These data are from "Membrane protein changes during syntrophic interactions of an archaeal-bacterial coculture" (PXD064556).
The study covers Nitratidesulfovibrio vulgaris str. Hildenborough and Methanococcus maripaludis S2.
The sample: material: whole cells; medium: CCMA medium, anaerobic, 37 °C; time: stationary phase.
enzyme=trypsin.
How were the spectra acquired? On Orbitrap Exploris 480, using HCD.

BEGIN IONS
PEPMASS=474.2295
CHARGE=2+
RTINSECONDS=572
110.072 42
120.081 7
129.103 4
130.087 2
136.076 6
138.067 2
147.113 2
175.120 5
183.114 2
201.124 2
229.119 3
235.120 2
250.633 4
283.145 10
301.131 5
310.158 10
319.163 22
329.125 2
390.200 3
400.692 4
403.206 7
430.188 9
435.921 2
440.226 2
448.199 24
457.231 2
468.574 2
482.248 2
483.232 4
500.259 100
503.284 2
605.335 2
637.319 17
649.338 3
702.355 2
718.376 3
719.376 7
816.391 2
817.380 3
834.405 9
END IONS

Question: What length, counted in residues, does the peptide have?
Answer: Its length is 8 residues.

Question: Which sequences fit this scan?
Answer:
- FYHPGNGR (almost certain)

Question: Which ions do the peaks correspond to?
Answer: 110.07 [imm(H)] | 120.08 [imm(F)] | 136.08 [imm(Y)] | 175.12 [y1] | 235.12 [int(HP)] | 250.63 [y5++] | 283.15 [a2] | 301.13 [int(YH)] | 319.16 [y6++] | 400.69 [y7++] | 403.21 [y4] | 430.19 [b3-H2O] | 448.20 [b3] | 483.23 [y5-NH3] | 500.26 [y5] | 637.32 [y6]

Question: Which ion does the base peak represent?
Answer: What appears at m/z 500.259 is y5, namely the last 5 residues (PGNGR), charge 1+.